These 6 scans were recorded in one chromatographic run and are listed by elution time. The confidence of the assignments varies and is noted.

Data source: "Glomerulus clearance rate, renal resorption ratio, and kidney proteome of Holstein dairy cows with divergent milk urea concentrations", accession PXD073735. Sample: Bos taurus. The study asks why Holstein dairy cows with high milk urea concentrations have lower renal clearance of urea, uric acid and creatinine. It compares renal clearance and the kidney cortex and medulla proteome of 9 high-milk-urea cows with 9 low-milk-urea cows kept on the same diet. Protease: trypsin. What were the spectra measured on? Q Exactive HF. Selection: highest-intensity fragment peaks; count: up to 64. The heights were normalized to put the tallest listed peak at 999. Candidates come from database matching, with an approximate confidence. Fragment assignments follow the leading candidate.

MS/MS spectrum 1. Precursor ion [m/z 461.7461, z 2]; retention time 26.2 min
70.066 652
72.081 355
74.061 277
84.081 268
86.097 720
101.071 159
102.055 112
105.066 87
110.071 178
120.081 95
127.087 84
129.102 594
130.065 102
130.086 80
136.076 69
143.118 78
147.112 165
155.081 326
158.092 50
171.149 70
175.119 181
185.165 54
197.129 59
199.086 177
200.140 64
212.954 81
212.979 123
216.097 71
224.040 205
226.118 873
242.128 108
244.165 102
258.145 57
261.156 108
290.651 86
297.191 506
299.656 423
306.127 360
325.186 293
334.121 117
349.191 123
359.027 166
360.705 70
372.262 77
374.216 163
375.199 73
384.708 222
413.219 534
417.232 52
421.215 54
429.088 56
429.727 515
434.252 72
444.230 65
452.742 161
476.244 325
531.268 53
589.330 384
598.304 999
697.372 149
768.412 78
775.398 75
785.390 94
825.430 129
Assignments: y(1) +R (175.119) | y(4) +GAA (374.216) | y(6) +HS (598.304) | y(6) 2+ (299.656) | y(7) +V (697.372) | y(7) 2+ (349.191) | y(8) +A (768.412) | y(8) 2+ (384.708) | y(9) +G (825.430) | y(9) 2+ (413.219) | b(2) +PG (155.081) | b(3) +A (226.118) | b(4) +V (325.186) | y(1)-NH3 (158.092) | y(6)-H2O 2+ (290.651) | b(5)-H2O (444.230) | b(6)-H2O (531.268) | a(2) (127.087) | a(4) (297.191) | p-H2O 2+ (452.742) | int SGA (216.097) | immonium P (70.066) | immonium V (72.081) | immonium H (110.071)
Putative peptide: PGAVHSGAAR
Reliability: 99%

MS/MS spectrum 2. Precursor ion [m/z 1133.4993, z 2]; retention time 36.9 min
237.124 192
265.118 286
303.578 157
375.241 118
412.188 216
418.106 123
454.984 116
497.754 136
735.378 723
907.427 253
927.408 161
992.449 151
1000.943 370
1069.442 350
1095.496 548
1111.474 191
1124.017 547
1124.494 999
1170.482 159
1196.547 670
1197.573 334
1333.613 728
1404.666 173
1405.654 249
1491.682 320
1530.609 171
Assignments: y(7) (735.378) | y(9) +GD (907.427) | y(11) +ST (1095.496) | y(12) +T (1196.547) | y(13) +H (1333.613) | y(14) +A (1404.666) | y(15) +S (1491.682) | y(18) 2+ +SC(pam)T (927.408) | y(19) 2+ +F (1000.943) | b(2) +TY (265.118) | b(3) +F (412.188) | b(9) (1069.442) | b(10) +T (1170.482) | b(14) (1530.609) | a(2) (237.124) | p-NH3 2+ (1124.494)
Putative peptide: TYFSC(pam)TSAHTSTGDGTAMVTR selected as M+1
Reliability: 99%

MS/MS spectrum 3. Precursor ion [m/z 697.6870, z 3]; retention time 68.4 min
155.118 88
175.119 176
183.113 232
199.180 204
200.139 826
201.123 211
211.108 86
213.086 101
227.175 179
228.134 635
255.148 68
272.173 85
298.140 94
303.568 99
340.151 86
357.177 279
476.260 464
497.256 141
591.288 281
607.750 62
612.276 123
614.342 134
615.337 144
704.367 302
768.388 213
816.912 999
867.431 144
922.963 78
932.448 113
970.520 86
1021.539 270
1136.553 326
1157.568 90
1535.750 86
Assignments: y(1) +R (175.119) | y(2) +P (272.173) | y(4) +GF (476.260) | y(5) +D (591.288) | y(6) +L (704.367) | y(9) +GFL (1021.539) | y(10) +N(deam) (1136.553) | y(13) +PC(pam)K (1535.750) | y(13) 2+ (768.388) | y(14) 2+ +P (816.912) | y(15) 2+ +T (867.431) | b(2) +NL (228.134) | b(3) +E (357.177) | y(2)-NH3 (255.148) | y(16)-H2O 2+ (922.963) | b(2)-NH3 (211.108) | b(3)-NH3 (340.151) | a(2) (200.139) | int LL-CO (199.180) | int LL (227.175) | int PPC(pam)K (497.256) | int PPC(pam)KN(deam) (612.276)
Putative peptide: NLETPPC(pam)KN(deam)GFLLDGFPR selected as M+1
Reliability: 90%

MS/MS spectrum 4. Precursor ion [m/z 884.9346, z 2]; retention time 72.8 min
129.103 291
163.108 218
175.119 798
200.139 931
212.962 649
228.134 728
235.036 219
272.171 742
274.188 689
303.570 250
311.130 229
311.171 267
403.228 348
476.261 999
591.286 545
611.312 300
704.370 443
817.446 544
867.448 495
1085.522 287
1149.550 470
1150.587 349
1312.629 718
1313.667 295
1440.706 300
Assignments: y(1) +R (175.119) | y(2) +P (272.171) | y(4) +GF (476.261) | y(5) +D (591.286) | y(6) +L (704.370) | y(7) +L (817.446) | y(10) +YNW(diox) (1312.629) | y(11) +Q (1440.706) | b(2) +NL (228.134) | b(3)-H2O (311.171) | a(2) (200.139)
Putative peptide: NLTQYNW(diox)LLDGFPR
Reliability: 85%

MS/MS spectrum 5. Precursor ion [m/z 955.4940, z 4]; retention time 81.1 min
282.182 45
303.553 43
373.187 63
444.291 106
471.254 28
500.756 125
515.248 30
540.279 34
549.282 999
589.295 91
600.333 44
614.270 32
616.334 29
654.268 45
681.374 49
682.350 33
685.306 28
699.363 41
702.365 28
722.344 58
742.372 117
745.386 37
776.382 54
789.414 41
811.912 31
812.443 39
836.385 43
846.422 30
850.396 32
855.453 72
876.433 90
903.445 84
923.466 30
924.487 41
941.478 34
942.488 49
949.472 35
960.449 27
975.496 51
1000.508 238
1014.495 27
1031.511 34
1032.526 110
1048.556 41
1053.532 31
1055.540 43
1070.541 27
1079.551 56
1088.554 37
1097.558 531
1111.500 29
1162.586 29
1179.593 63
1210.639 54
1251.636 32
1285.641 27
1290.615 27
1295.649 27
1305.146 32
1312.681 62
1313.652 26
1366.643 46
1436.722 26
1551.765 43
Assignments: y(4) (444.291) | y(6) +GD (616.334) | y(7) +E (745.386) | y(8) +T (846.422) | y(9) +G (903.445) | y(10) +P (1000.508) | y(10) 2+ (500.756) | y(11) +P (1097.558) | y(11) 2+ (549.282) | y(12) +L (1210.639) | b(5) (471.254) | b(7) +DI (699.363) | b(8) +L (812.443) | b(9) +E (941.478) | b(10) +F (1088.554) | b(11) +Y (1251.636) | b(13) +GQ (1436.722) | y(11)-H2O (1079.551) | y(11)-H2O 2+ (540.279) | y(29)-NH3 2+ (1551.765) | b(7)-NH3 (682.350) | b(9)-H2O (923.466) | b(10)-H2O (1070.541) | b(12)-H2O (1290.615) | b(24)-H2O 2+ (1295.649) | b(9) M+1 (942.488)
Putative peptide: AQTGLDILEFYGQTETVIDDKGNVLPPGTEGDVGIR selected as M+1
Reliability: 80%
Next best: AQTGLDILEFYGQTETVIDDKGN(deam)VLPPGTEGDVGIR - 10%
Either deamidation, or the instrument picked a heavier isotope.

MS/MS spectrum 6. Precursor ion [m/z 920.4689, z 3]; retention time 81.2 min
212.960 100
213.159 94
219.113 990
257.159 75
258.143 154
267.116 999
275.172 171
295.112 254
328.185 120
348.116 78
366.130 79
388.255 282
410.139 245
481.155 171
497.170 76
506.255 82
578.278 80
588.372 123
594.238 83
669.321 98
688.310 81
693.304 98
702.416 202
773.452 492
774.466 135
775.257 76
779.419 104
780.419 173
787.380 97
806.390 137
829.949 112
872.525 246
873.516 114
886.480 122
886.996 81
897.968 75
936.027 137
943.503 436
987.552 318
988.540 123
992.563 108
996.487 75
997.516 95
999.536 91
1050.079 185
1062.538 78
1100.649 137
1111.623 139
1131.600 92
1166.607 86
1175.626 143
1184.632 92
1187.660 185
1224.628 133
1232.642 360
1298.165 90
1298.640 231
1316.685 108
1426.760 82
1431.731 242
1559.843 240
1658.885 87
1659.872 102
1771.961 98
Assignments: y(2) +QK (275.172) | y(3) +L (388.255) | y(5) +SI (588.372) | y(6) +N (702.416) | y(7) +A (773.452) | y(8) +V (872.525) | y(9) +D (987.552) | y(10) +L (1100.649) | y(11) +S (1187.660) | y(12) +E (1316.685) | y(13) +D (1431.731) | y(14) +K (1559.843) | y(14) 2+ (780.419) | y(15) +V (1658.885) | y(15) 2+ (829.949) | y(16) +L (1771.961) | y(16) 2+ (886.480) | y(17) 2+ +V (936.027) | y(18) 2+ +I (992.563) | y(19) 2+ +D (1050.079) | y(20) 2+ +Y (1131.600) | y(22) 2+ +DS (1232.642) | y(23) 2+ +M (1298.165) | b(2) +YM (295.112) | b(3) +D (410.139) | b(4) +S (497.170) | b(6) +YD (775.257) | y(2)-H2O (257.159) | y(2)-NH3 (258.143) | y(21)-NH3 2+ (1166.607) | a(2) (267.116) | int IV (213.159) | int DIV (328.185) | int DSY-H2O (348.116) | int DSY (366.130) | int DSYD (481.155)
Putative peptide: YMDSYDIVLVKDESLDVANSILQK selected as M+1
Reliability: 99%